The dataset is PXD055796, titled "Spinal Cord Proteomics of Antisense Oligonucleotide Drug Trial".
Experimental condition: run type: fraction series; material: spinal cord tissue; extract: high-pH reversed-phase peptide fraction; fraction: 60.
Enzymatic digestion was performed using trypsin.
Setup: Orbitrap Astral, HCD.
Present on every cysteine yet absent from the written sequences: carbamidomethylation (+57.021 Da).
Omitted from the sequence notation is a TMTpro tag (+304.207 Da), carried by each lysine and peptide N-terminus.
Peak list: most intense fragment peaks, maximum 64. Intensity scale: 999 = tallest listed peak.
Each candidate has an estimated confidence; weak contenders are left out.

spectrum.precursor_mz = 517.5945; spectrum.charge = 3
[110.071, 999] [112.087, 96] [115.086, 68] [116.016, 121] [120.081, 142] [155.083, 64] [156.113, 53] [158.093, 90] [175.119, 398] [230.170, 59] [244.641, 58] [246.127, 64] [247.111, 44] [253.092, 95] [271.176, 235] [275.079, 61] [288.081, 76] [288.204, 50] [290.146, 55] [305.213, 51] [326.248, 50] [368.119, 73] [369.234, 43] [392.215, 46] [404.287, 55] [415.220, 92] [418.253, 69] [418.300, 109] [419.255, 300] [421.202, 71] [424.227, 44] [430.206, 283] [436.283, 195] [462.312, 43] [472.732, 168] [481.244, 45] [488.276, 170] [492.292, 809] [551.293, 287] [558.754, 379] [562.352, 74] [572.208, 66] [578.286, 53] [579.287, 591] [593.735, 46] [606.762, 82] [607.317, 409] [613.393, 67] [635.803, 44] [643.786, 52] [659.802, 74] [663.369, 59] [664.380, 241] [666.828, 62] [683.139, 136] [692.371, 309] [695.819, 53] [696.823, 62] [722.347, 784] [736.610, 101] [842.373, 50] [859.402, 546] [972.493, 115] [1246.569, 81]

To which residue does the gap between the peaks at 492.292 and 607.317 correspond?
A residue mass of 115.027, that of aspartate (D), matches the observed gap of 115.025.

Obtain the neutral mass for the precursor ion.
A neutral mass of 1549.762 Da follows from (m/z − 1.00728) × 3.

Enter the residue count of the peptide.
Number of residues: 10.

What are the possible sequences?
NCLHDDGFLR
Probability: 99%

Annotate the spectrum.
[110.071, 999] [imm(H)] [112.087, 96] [imm(R-NH3)] [115.086, 68] [unassigned] [116.016, 121] [unassigned] [120.081, 142] [imm(F)] [155.083, 64] [unassigned] [156.113, 53] [unassigned] [158.093, 90] [y1-NH3] [175.119, 398] [y1] [230.170, 59] [unassigned] [244.641, 58] [unassigned] [246.127, 64] [unassigned] [247.111, 44] [unassigned] [253.092, 95] [HD internal] [271.176, 235] [y2-NH3] [275.079, 61] [unassigned] [288.081, 76] [DDG internal] [288.204, 50] [y2] [290.146, 55] [unassigned] [305.213, 51] [cleaved tag] [326.248, 50] [unassigned] [368.119, 73] [HDD internal] [369.234, 43] [unassigned] [392.215, 46] [unassigned] [404.287, 55] [unassigned] [415.220, 92] [b4++] [418.253, 69] [unassigned] [418.300, 109] [unassigned] [419.255, 300] [b1] [421.202, 71] [y7-H2O++] [424.227, 44] [unassigned] [430.206, 283] [y7++] [436.283, 195] [unassigned] [462.312, 43] [unassigned] [472.732, 168] [b5++] [481.244, 45] [unassigned] [488.276, 170] [unassigned] [492.292, 809] [y4] [551.293, 287] [a2] [558.754, 379] [b7++] [562.352, 74] [unassigned] [572.208, 66] [unassigned] [578.286, 53] [unassigned] [579.287, 591] [b2] [593.735, 46] [unassigned] [606.762, 82] [unassigned] [607.317, 409] [y5] [613.393, 67] [unassigned] [635.803, 44] [unassigned] [643.786, 52] [unassigned] [659.802, 74] [unassigned] [663.369, 59] [unassigned] [664.380, 241] [a3] [666.828, 62] [unassigned] [683.139, 136] [unassigned] [692.371, 309] [b3] [695.819, 53] [unassigned] [696.823, 62] [unassigned] [722.347, 784] [y6] [736.610, 101] [unassigned] [842.373, 50] [y7-NH3] [859.402, 546] [y7] [972.493, 115] [y8] [1246.569, 81] [unassigned]

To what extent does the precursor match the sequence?
The error is -1.0 ppm relative to the theoretical m/z of 517.5950.

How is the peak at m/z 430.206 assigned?
What appears at m/z 430.206 is y7++, namely the last 7 residues (HDDGFLR), charge 2+.

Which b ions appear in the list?
b1, b2, b3, b4, b5 and b7.

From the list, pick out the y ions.
y1, y2, y4, y5, y6, y7 and y8.